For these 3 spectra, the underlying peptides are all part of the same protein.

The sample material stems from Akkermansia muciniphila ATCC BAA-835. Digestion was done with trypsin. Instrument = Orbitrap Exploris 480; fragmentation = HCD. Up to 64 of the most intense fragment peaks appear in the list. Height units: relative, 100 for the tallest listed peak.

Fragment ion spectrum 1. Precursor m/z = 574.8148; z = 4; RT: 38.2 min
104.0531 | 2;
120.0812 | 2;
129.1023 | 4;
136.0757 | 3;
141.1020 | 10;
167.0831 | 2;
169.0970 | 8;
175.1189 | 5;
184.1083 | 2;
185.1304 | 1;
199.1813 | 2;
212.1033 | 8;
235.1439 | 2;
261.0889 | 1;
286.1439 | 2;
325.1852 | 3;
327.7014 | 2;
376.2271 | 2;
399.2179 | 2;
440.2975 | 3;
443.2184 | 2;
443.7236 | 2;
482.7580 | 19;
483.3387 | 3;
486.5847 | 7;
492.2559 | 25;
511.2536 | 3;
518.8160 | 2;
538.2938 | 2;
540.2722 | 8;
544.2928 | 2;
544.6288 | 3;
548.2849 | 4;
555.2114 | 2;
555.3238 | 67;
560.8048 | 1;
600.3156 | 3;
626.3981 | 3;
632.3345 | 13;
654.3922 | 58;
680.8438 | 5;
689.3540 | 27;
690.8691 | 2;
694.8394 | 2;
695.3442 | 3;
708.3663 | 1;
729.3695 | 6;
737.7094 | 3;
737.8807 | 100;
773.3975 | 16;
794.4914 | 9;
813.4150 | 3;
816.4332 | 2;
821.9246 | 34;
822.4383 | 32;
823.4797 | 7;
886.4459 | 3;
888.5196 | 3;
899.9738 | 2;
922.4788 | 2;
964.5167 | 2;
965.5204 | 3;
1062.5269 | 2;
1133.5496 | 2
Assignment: RLGLDVPAPNLADWQRYVGR, 99%
Annotated peaks:
136.08 → Y immonium
141.10 → int. PA-CO
169.10 → int. PA
175.12 → y1
184.11 → int. PN-CO
212.10 → int. PN
325.19 → int. PNL
327.70 → b6(2+)
376.23 → b7(2+)
440.30 → b4
482.76 → y7(2+)
492.26 → y12(3+)
511.25 → int. PNLAD
538.29 → b5-NH3
540.27 → y8(2+)
548.28 → y14(3+)
555.32 → b5
626.40 → a6
632.33 → y10(2+)
654.39 → b6
680.84 → y11-NH3(2+)
689.35 → y11(2+)
729.37 → y12-NH3(2+)
737.88 → y12(2+)
773.40 → y13(2+)
813.42 → y14-NH3(2+)
821.92 → y14(2+)
964.52 → y7
965.52 → y7 M+1
1133.55 → y9-NH3

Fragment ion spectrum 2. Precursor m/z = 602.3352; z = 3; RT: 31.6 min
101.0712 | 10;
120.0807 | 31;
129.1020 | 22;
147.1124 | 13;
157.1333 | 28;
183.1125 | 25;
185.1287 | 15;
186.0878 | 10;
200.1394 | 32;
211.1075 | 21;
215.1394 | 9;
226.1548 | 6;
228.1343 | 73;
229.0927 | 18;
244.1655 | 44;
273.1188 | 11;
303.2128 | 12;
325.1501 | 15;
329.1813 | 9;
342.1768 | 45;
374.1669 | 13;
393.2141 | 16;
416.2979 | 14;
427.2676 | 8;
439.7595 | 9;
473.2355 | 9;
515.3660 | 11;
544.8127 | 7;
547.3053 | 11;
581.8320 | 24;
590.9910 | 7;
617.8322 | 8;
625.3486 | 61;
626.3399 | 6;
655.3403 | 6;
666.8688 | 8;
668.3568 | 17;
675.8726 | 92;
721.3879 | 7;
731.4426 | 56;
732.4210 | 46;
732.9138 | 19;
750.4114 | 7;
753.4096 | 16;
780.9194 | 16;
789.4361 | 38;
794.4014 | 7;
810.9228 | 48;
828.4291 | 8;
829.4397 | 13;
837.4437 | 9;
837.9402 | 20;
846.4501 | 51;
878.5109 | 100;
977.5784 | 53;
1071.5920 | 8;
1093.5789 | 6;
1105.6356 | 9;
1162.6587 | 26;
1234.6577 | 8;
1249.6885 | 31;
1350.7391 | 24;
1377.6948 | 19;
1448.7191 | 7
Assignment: LNNLTSGQVFESVLRK, 99%
Annotated peaks:
101.07 → Q immonium
120.08 → F immonium
129.10 → y1-H2O
147.11 → y1
186.09 → int. GQ
200.14 → a2
211.11 → b2-NH3
215.14 → int. LT
228.13 → b2
229.09 → int. NN
273.12 → int. SGQ
303.21 → y2
325.15 → b3-NH3
329.18 → int. NLT
342.18 → b3
374.17 → int. TSGQ
416.30 → y3
439.76 → y7(2+)
515.37 → y4
544.81 → y9-NH3(2+)
581.83 → y10(2+)
625.35 → y11(2+)
666.87 → y12-H2O(2+)
675.87 → y12(2+)
731.44 → y6
732.42 → y13(2+)
780.92 → y14-NH3(2+)
789.44 → y14(2+)
828.43 → b8
837.94 → y15-NH3(2+)
846.45 → y15(2+)
878.51 → y7
977.58 → y8
1105.64 → y9
1162.66 → y10
1249.69 → y11
1350.74 → y12

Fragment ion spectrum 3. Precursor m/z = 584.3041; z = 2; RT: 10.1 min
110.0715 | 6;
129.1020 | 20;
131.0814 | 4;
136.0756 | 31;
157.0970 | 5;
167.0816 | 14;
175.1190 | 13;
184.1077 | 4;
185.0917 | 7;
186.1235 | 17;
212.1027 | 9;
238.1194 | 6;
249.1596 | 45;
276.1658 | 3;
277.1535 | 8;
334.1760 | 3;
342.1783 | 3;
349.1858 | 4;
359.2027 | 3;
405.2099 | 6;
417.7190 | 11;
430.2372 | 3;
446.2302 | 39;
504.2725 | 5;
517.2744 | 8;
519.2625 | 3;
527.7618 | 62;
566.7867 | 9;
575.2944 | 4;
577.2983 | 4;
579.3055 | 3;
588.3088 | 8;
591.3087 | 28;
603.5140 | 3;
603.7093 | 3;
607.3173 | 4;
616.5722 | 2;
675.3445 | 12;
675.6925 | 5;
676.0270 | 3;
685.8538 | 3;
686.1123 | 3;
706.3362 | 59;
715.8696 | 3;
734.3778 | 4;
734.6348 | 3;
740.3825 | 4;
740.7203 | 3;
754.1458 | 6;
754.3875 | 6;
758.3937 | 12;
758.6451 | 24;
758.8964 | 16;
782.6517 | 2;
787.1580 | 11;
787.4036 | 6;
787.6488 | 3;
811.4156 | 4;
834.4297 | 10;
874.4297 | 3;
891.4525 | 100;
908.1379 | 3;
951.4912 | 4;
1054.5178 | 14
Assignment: LYGKDSVTER, 99%
Annotated peaks:
136.08 → Y immonium
175.12 → y1
186.12 → int. GK
249.16 → a2
277.15 → b2
334.18 → b3
349.19 → int. YGK
405.21 → y3
417.72 → y7(2+)
446.23 → y8(2+)
504.27 → y4
527.76 → y9(2+)
575.29 → parent-H2O(2+)
577.30 → b5
591.31 → y5
706.34 → y6
834.43 → y7
874.43 → y8-NH3
891.45 → y8
1054.52 → y9

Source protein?
CTP synthase (pyrG, B2ULX0).

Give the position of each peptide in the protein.
LNNLTSGQVFESVLRK (85-100), RLGLDVPAPNLADWQRYVGR (264-283), LYGKDSVTER (449-458).

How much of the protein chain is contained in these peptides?
Coverage by residue: 46 of 535 (9%).